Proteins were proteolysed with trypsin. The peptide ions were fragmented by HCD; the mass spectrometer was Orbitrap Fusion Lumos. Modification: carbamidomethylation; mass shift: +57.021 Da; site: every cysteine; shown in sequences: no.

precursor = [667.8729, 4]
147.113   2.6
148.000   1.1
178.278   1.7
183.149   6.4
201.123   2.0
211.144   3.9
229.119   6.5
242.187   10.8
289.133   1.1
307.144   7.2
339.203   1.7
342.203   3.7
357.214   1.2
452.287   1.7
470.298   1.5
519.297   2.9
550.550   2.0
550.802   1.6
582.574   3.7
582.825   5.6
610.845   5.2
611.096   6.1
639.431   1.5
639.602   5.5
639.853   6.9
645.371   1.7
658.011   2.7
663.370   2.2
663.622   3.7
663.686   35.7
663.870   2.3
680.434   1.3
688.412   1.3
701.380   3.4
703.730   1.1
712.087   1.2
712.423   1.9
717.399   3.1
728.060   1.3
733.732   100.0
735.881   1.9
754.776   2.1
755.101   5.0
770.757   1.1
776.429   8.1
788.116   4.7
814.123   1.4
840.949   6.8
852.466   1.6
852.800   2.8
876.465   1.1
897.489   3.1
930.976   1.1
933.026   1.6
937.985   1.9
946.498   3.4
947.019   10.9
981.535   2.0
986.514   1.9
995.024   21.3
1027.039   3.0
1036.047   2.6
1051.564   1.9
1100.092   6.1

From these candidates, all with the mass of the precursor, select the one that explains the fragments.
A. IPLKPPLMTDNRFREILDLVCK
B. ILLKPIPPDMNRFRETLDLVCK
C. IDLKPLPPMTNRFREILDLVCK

Candidate C. Count of matched b and y ions: 9 for A, 7 for B and 21 for C.

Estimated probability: 99%
Fragment matches: y1 (147.113); PL-CO internal (183.149); a2 (201.123); PL internal (211.144); b2 (229.119); LK internal (242.187); y2-H2O (289.133); y2 (307.144); b3 (342.203); DLK internal (357.214); b4-H2O (452.287); b4 (470.298); y4 (519.297); y19^4 (582.574); y19^4 M+1 (582.825); b11^2 (610.845); y21^4 (639.602); y21^4 M+1 (639.853); p-H2O^4 (663.370); p-NH3^4 (663.622); y16^3 (663.686); p-NH3^4 M+1 (663.870); b6 (680.434); y17^3 (701.380); b18^3 (717.399); y18^3 (733.732); b19^3 (755.101); y19^3 (776.429); b20^3 (788.116); y20^3 (814.123); y21^3 (852.466); y21^3 M+1 (852.800); y15-NH3^2 (937.985); y15^2 (946.498); y16-NH3^2 (986.514); y16^2 (995.024); y17^2 (1051.564); y18^2 (1100.092)